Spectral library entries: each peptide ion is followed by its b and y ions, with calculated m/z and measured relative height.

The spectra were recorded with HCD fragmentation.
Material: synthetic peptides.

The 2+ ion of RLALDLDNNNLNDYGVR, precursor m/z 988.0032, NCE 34
175.119 26 y1
270.192 3 b2
274.187 1 y2
331.209 5 y3
341.230 3 b3
454.314 7 b4
494.272 100 y4
569.341 61 b5
609.299 4 y5
626.836 2 b11++
682.425 5 b6
723.342 3 y6
741.371 1 b13++
797.452 41 b7
836.426 3 y7
911.495 4 b8
950.469 3 y8
1025.537 4 b9
1064.512 3 y9
1139.580 6 b10
1178.555 31 y10
1252.664 4 b11
1293.582 5 y11
1366.707 3 b12
1406.666 24 y12
1481.734 28 b13
1521.693 4 y13
1634.777 1 y14
1701.819 1 b15
1705.814 3 y15
1800.887 2 b16
1818.898 3 y16

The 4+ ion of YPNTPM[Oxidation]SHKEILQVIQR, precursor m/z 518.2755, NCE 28
175.119 12 y1
208.634 10 y3++
258.169 7 y4++
261.123 11 b2
303.178 40 y2
322.198 3 y5++
416.262 100 y3
438.876 1 b11+++
476.214 9 b4
476.571 8 b12+++
515.330 100 y4
519.257 12 b13+++
532.296 9 y13+++
552.280 6 b14+++
563.851 1 y9++
565.979 3 y14+++
601.269 10 b10++
603.993 7 y15+++
636.344 39 y16+++
643.389 46 y5
657.811 22 b11++
675.896 3 y11++
714.353 21 b12++
756.473 5 y6
778.382 21 b13++
797.940 17 y13++
827.917 7 b14++
848.464 4 y14++
869.557 1 y7
905.486 4 y15++

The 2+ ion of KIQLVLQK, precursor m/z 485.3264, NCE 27
147.113 50 y1
242.186 2 b2
244.166 2 y4++
275.171 27 y2
370.245 19 b3
388.255 69 y3
483.329 3 b4
487.324 74 y4
582.397 5 b5
600.408 100 y5
695.481 6 b6
823.540 7 b7

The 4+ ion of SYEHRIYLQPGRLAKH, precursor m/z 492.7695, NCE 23
156.077 70 y1
251.103 14 b2
312.701 1 y5++
337.156 6 b5++
380.145 3 b3
389.738 5 y7++
393.698 5 b6++
453.767 2 y8++
475.230 8 b7++
484.625 7 y12+++
500.928 2 b12+++
510.309 4 y9++
517.204 2 b4
530.311 28 y13+++
531.772 6 b8++
573.325 88 y14+++
591.841 7 y10++
595.801 14 b9++
605.000 100 b15+++
624.394 5 y5
627.680 9 y15+++
648.383 3 y11++
778.468 3 y7
842.950 2 b14++

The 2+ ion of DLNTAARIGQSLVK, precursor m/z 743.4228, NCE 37
147.113 100 y1
229.118 52 b2
246.181 66 y2
343.161 22 b3
359.265 9 y3
444.209 17 b4
446.297 13 y4
456.749 3 b9++
486.303 2 y9++
515.246 7 b5
520.778 4 b10++
521.822 4 y10++
564.294 7 b11++
572.346 5 y11++
574.356 2 y5
586.283 3 b6
629.367 13 y12++
631.377 11 y6
685.909 10 y13++
742.384 23 b7
744.461 8 y7
855.468 9 b8
900.562 6 y8
912.490 13 b9
971.600 22 y9
1040.548 18 b10
1042.637 26 y10
1127.580 72 b11
1143.684 23 y11
1240.664 48 b12
1257.727 22 y12
1339.733 15 b13

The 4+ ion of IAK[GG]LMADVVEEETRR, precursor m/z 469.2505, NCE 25
175.119 3 y1
185.128 9 b2
216.638 1 y3++
281.159 1 y4++
306.826 2 y7+++
336.199 2 b5++
339.849 2 y8+++
345.680 6 y5++
371.718 2 b6++
410.201 21 y6++
427.266 9 b3
429.231 5 b7++
459.736 80 y7++
509.270 43 y8++
540.350 10 b4
563.958 21 y13+++
566.783 77 y9++
567.294 44 b14+++
587.637 30 y14+++
602.302 100 y10++
667.822 31 y11++
671.391 9 b5
690.353 1 y5
724.364 21 y12++
742.428 5 b6
772.387 1 b13++
857.455 8 b7
956.523 2 b8

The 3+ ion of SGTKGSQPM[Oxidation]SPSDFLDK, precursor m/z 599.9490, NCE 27
145.061 3 b2
147.113 5 y1
262.140 7 y2
323.661 8 b7++
372.188 21 b8++
374.203 1 b4
375.224 4 y3
411.206 24 y7++
431.225 2 b5
445.705 19 b9++
454.722 6 y8++
489.221 6 b10++
518.257 3 b6
522.292 8 y4
576.766 100 y10++
637.319 4 y5
646.315 85 b7
724.351 8 y6
776.869 1 y14++
821.404 56 y7
827.393 3 y15++
855.904 1 y16++
890.404 7 b9
908.436 48 y8
977.436 5 b10
1055.471 6 y9
1152.524 4 y10

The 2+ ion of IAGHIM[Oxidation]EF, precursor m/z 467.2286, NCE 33
166.086 100 y1
185.128 15 b2
320.168 9 b6++
379.209 67 b4
442.164 10 y3
492.293 21 b5
555.248 6 y4
639.328 25 b6
692.307 10 y5
749.329 14 y6
768.371 16 b7
820.366 43 y7